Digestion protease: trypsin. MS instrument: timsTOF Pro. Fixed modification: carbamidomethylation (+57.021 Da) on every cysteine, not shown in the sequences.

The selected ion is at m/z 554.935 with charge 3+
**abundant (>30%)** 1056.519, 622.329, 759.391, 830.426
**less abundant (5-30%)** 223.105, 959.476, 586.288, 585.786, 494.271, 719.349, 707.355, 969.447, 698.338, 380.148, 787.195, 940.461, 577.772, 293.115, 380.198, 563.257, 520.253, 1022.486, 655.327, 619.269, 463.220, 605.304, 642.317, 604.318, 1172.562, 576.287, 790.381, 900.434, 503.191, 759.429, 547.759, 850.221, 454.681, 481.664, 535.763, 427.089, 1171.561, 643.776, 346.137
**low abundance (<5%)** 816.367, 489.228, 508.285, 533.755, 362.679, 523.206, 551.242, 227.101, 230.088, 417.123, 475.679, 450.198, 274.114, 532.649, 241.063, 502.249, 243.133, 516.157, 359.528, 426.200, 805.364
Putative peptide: SYELNPEAHQGVYR
P(correct): 99%
Elemental formula: C73H107N21O24 | Monoisotopic mass: 1661.7798 Da | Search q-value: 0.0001 | Neutral mass: 1661.783 Da | Stretches of unproven order: S1-E3, G11-R14
Assigned peaks: 223.105 is a2, 227.101 is int(PE), 243.133 is int(EL), 293.115 is int(YE), 380.148 is b3, 380.198 is y6 2+, 494.271 is y4, 520.253 is y9-NH3 2+, 563.257 is int(PEAHQ), 585.786 is y10 2+, 586.288 is y10 2+ M+1, 605.304 is y5-NH3, 622.329 is y5, 698.338 is y12-NH3 2+, 759.391 is y6, 830.426 is y7, 959.476 is y8, 1056.519 is y9